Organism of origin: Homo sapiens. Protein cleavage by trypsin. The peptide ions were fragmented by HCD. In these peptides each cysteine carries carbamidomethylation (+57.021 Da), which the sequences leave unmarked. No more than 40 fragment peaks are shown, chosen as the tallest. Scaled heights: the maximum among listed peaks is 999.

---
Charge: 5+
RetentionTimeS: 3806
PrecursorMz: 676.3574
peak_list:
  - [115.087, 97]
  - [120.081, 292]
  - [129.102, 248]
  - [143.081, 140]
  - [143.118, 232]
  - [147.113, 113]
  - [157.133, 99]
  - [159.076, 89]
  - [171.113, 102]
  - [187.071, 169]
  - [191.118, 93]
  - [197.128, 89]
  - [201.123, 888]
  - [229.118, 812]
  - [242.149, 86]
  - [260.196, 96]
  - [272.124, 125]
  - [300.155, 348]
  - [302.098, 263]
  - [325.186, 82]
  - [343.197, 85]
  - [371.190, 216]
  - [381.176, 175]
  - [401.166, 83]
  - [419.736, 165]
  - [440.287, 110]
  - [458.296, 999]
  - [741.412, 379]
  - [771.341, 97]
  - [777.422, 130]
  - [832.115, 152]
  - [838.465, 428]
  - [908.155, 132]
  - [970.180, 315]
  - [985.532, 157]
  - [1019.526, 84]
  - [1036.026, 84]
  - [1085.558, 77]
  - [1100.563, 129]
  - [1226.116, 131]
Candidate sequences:
  VEAAVGEDLFQEAHEVILKAKDFPPADPTIK (90%)
Modified residues: none
Theoretical neutral mass: 3376.7555 Da
Error: -1.4 ppm
Matched intensity: 89%
Protein: Glutathione S-transferase theta-1 (GSTT1, P30711)
Protein positions: 198-228
Species: Homo sapiens
Neutral mass: 3376.751 Da
Stretches of unproven order: V1-E2, G6-E7, D8-L9, F10-K21, P25-D27, P28-T29
Explained peaks: [(115.087, "int AA-CO"), (120.081, "Imm-F"), (129.102, "y1-H2O+"), (143.081, "int AA"), (143.118, "int AV-CO"), (147.113, "y1+"), (159.076, "int GE-CO"), (171.113, "int AV"), (187.071, "int GE"), (201.123, "a2+"), (229.118, "b2+"), (242.149, "int AAV"), (260.196, "y2+"), (272.124, "int EAA"), (300.155, "b3+"), (302.098, "int GED"), (343.197, "a4+"), (371.190, "b4+"), (381.176, "int PPAD"), (401.166, "int VGED"), (419.736, "y8++"), (440.287, "y4-H2O+"), (458.296, "y4+"), (741.412, "y7+"), (832.115, "y22+++"), (838.465, "y8+"), (908.155, "y24+++"), (970.180, "y26+++"), (985.532, "y9+"), (1100.563, "y10+")]